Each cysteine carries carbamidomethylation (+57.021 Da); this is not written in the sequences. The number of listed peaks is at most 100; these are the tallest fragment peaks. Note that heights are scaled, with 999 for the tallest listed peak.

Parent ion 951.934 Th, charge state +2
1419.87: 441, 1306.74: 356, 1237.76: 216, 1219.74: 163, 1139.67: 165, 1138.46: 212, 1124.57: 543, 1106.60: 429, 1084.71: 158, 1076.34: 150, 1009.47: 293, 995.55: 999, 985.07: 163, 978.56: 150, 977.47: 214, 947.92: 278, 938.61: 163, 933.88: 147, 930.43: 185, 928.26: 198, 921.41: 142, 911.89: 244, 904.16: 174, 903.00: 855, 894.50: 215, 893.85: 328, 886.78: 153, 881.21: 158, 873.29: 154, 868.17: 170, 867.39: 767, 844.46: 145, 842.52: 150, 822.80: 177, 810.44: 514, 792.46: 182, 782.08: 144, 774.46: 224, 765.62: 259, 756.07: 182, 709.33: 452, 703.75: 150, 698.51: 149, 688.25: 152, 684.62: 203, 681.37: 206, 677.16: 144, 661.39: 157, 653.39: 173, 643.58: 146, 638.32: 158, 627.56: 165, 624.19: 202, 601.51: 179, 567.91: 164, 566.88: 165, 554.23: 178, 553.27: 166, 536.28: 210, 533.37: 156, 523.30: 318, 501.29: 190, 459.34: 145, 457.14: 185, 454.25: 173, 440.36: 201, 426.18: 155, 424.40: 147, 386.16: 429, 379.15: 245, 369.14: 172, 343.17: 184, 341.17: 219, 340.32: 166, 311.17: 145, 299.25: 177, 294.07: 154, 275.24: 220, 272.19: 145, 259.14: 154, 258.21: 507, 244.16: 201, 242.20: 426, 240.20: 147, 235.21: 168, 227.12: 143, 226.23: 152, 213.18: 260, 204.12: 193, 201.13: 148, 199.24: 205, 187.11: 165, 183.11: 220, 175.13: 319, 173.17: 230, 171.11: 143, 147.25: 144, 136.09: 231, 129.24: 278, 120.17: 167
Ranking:
- SGLQLS[+79.9663]LEQGTGENSFR (firm, 99%)
Mods: phosphorylation on S6; Molecular formula: C76H124N23O32P; Matched intensity: 35%; From protein: Nuclear autoantigen Sp-100 (SP100, P23497); Position in protein: 166-182; Protein's organism: Homo sapiens; Precursor neutral mass: 1901.853 Da
Peak labels:
- y(1), 175.13
- y(4), 523.30
- y(6), 709.33
- y(7), 810.44
- y(8), 867.39
- y(10), 1124.57
- y(11), 1237.76
- b(3), 258.21
- b(4), 386.16
- y(9)-H2O, 977.47
- y(12)-H3PO4, 1306.74
- y(13)-H3PO4, 1419.87
- b(3)-H2O, 240.20
- b(4)-NH3, 369.14
- b(7)-H3PO4, 681.37
- b(9)-H3PO4, 938.61
- a(6), 638.32
- y(9) or b(10)-H3PO4, 995.55
- precursor-H3PO4 2+, 903.00
- imm F, 120.17
- y(9)-H2O M+1, 978.56

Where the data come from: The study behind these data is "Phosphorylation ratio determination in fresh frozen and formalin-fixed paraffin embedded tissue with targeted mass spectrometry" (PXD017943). Species sampled: Homo sapiens. Sample conditions: material: formalin-fixed paraffin-embedded brain tissue; clinical group: glioblastoma multiforme. Source instrument: Orbitrap Fusion Lumos. MS2 resolution: low (0.5 m/z tolerance).